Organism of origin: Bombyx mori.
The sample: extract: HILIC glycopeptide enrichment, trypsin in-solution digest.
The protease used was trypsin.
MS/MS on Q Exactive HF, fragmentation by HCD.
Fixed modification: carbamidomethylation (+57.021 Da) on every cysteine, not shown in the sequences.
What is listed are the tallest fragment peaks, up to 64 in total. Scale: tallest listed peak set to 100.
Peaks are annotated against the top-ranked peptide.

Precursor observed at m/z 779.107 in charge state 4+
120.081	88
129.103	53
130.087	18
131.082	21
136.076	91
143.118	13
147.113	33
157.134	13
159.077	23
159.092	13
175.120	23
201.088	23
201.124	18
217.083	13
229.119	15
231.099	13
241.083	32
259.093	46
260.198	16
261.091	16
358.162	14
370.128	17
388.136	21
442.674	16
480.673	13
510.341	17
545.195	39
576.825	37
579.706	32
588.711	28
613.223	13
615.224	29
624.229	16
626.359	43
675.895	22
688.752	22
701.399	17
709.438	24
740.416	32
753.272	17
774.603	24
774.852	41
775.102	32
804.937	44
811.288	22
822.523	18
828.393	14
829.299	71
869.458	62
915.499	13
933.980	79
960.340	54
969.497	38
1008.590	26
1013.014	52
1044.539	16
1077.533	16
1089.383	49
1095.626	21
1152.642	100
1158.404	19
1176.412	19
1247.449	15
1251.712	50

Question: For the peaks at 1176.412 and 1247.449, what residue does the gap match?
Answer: The observed gap, 71.037, agrees with the residue mass of alanine (A), 71.037.

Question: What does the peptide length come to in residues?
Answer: It has 29 residues.

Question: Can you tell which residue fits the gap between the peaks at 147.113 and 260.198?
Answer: Observed 113.085, residue mass 113.084, matched to leucine or isoleucine (L/I).

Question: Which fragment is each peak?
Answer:
mz,ion
129.103,y1-H2O
130.087,y1-NH3
131.082,int SA-CO
147.113,y1
159.077,int SA
201.088,int AE
201.124,int EV-CO
217.083,int SE
229.119,int EV
231.099,int EE-CO
241.083,int EE-H2O
259.093,int EE
260.198,y2
261.091,int EM
358.162,int EEV
370.128,int EEE-H2O
388.136,int EEE
480.673,b9 2+
510.341,y4
545.195,b10 2+
576.825,y11 2+
579.706,b11-H2O 2+
588.711,b11 2+
613.223,b6
615.224,b12-H2O 2+
624.229,b12 2+
626.359,y12 2+
675.895,y13 2+
688.752,b13 2+
709.438,y6
740.416,y14 2+
753.272,b14 2+
774.603,p-H2O 4+
774.852,p-NH3 4+
775.102,p-NH3 4+ iso1
804.937,y15 2+
811.288,b8-H2O
822.523,y7
829.299,b8
869.458,y16 2+
933.980,y17 2+
960.340,b9
969.497,y18 2+
1008.590,y9
1013.014,y19 2+
1077.533,y20 2+
1089.383,b10
1095.626,y10
1152.642,y11
1158.404,b11-H2O
1176.412,b11
1247.449,b12
1251.712,y12

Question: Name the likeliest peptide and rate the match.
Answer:
- SGDDHTSEMESAEEEEVVGSGELAQHLLK (firm)

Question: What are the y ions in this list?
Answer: y1, y2, y4, y6, y7, y9, y10, y11, y12, y13, y14, y15, y16, y17, y18, y19 and y20.

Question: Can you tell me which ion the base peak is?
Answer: m/z 1152.642, ion y11, the last 11 residues (GSGELAQHLLK), charge 1+.

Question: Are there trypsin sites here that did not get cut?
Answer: There are none.

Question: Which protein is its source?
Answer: Nucleosome assembly protein (692892, A0A8R2DN66), residues 70 to 98.